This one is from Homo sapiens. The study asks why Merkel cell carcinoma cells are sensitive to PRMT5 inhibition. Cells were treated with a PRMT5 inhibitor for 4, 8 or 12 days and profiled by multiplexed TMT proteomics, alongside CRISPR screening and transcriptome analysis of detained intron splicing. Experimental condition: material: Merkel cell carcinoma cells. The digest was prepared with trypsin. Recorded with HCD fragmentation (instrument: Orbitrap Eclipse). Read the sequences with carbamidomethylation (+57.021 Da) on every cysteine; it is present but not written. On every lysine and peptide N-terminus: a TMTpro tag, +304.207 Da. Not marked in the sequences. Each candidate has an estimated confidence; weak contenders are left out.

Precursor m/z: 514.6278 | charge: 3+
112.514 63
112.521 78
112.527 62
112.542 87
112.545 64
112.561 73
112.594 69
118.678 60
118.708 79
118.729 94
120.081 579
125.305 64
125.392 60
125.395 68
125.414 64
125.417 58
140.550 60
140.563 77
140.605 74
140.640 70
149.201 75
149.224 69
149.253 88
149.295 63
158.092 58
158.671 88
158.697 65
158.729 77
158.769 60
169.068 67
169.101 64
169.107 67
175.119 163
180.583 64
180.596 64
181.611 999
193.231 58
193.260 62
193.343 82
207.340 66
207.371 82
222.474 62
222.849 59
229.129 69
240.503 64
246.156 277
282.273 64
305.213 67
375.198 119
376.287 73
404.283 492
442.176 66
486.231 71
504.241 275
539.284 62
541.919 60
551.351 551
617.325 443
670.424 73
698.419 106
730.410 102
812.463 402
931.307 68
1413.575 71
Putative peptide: VFFNILEEAR [99%]
Chemical formula: C66[13C]7H113N15[15N]2O19
Theoretical neutral mass: 1540.8574 Da
Precursor error: +2.7 ppm
Intensity explained: 49%
Bond coverage: 9 of 9
Source protein: Mitochondrial chaperone BCS1 (BCS1L, Q9Y276)
Labelled peaks: [(120.08, "immonium F"), (551.35, "b2"), (404.28, "b1"), (617.33, "y5"), (812.46, "b4"), (246.16, "y2"), (504.24, "y4"), (175.12, "y1"), (375.20, "y3"), (698.42, "b3"), (730.41, "y6"), (670.42, "a3"), (376.29, "a1"), (486.23, "y4-H2O"), (229.13, "y2-NH3"), (305.21, "intact tag"), (158.09, "y1-NH3")]